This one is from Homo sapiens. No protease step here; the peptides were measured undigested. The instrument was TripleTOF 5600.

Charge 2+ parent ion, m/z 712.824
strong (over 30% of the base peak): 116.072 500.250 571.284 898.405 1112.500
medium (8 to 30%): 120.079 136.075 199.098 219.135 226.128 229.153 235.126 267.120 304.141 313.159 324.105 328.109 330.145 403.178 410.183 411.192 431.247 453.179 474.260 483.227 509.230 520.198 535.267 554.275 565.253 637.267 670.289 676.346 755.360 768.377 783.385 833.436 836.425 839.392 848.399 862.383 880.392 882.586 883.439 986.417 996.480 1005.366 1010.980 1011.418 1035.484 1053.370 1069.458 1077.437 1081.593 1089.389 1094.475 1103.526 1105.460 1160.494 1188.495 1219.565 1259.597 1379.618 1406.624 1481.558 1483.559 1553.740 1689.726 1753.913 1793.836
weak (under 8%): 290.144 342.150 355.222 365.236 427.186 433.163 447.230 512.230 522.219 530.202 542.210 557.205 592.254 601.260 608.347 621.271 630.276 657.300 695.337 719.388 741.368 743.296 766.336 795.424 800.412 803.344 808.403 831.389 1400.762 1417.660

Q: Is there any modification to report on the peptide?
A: Negative.

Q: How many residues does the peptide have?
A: 12 residues long.

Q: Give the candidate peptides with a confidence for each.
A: RDLDAPDDVDFF
How sure: 0.99

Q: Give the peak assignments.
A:
120.08,imm. F
313.16,y(2)
410.18,y(3)-H2O
427.19,int. PDDV
483.23,b(4)-NH3
500.25,b(4)
509.23,y(4)-H2O
542.21,int. PDDVD
554.28,b(5)-NH3
571.28,b(5)
621.27,b(11)-H2O++
630.28,b(11)++
766.34,b(7)-NH3
783.39,b(7)
880.39,b(8)-H2O
898.41,b(8)
1094.48,b(10)-H2O
1112.50,b(10)
1259.60,b(11)

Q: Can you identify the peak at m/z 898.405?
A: m/z 898.405 represents b(8), namely the first 8 residues (RDLDAPDD), charge 1+.

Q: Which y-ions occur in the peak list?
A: y2.

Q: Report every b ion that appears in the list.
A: b4, b5, b7, b8, b10 and b11.